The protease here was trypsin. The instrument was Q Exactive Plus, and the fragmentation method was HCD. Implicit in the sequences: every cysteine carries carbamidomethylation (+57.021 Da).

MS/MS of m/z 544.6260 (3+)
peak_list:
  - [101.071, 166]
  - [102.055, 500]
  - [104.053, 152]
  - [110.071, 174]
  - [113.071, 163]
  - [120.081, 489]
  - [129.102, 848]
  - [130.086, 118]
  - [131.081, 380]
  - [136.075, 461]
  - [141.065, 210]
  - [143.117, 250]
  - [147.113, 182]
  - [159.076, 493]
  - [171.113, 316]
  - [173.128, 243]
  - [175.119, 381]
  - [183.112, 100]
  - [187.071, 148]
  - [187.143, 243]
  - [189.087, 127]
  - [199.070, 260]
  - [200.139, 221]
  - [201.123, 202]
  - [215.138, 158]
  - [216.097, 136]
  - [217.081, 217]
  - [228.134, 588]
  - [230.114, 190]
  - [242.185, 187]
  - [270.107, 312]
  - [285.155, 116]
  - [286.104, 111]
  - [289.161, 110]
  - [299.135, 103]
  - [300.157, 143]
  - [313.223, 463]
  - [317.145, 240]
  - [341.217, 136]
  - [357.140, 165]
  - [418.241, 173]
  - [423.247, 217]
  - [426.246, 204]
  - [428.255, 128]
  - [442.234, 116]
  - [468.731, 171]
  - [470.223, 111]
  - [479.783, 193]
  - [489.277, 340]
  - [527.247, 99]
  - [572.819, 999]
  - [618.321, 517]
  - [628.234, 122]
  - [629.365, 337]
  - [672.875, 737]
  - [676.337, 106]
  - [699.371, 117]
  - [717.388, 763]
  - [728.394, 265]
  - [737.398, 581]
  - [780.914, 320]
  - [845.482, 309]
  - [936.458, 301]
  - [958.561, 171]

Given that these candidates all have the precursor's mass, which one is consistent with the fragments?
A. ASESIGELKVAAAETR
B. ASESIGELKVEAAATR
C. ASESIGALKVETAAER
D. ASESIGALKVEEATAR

Selected: B, ASESIGELKVEAAATR. In terms of matched b and y ions, the counts are 13 for A, 15 for B, 8 for C and 9 for D.

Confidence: firm
Fragment assignments:
| m/z | ion |
|---|---|
| 102.055 | E immonium |
| 131.081 | a2 |
| 141.065 | b2-H2O |
| 143.117 | internal-IG-CO |
| 159.076 | b2 |
| 171.113 | internal-IG |
| 173.128 | internal-SI-CO |
| 175.119 | y1 |
| 183.112 | internal-SI-H2O |
| 187.071 | internal-GE |
| 189.087 | internal-SE-CO |
| 199.070 | internal-SE-H2O |
| 201.123 | internal-SI |
| 217.081 | internal-SE |
| 242.185 | internal-LK |
| 270.107 | b3-H2O |
| 300.157 | internal-IGE |
| 357.140 | b4-H2O |
| 418.241 | y4 |
| 423.247 | y8++ |
| 470.223 | b5-H2O |
| 479.783 | y9++ |
| 489.277 | y5 |
| 527.247 | b6-H2O |
| 572.819 | y11++ |
| 618.321 | y6 |
| 629.365 | y12++ |
| 672.875 | y13++ |
| 699.371 | y7-H2O |
| 717.388 | y7 |
| 728.394 | y14-H2O++ |
| 737.398 | y14++ |
| 780.914 | y15++ |
| 845.482 | y8 |
| 958.561 | y9 |